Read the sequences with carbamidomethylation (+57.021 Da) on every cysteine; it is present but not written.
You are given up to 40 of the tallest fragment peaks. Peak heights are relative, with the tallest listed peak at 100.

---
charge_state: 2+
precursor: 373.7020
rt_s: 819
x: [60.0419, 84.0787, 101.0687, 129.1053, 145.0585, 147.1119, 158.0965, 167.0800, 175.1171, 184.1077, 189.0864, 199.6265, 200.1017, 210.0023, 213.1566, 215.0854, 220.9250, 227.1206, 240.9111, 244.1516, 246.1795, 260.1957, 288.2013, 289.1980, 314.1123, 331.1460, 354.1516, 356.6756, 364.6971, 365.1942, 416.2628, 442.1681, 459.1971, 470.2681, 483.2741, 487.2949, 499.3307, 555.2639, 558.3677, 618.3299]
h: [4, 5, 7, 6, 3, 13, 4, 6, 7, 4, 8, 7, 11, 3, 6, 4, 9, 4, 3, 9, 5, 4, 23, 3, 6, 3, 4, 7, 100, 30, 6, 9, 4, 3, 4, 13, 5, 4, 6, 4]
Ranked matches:
1. QMAVAAR: 0.40
2. CVAGAIR: 0.20
More than one peptide fits the precursor and some of the fragments.
Measured neutral mass: 745.389 Da
Ion assignments for the leading candidate:
m/z 101.0687: a1
m/z 175.1171: y1
m/z 244.1516: y5(2+)
m/z 314.1123: b3-17
m/z 331.1460: b3
m/z 364.6971: precursor-18(2+)
m/z 365.1942: precursor-17(2+)
m/z 416.2628: y4
m/z 470.2681: y5-17
m/z 487.2949: y5
m/z 555.2639: b6-17
m/z 618.3299: y6

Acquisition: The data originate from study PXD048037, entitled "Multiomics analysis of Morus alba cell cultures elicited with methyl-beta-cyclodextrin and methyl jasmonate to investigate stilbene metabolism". The sample material stems from Morus alba. Experimental condition: material: suspension culture cells; extract: total protein, phenol extraction, tryptic digest; treatment: control (unelicited); time: 72 h. The protease here was trypsin. Measured on 6550 iFunnel Q-TOF LC/MS (CID).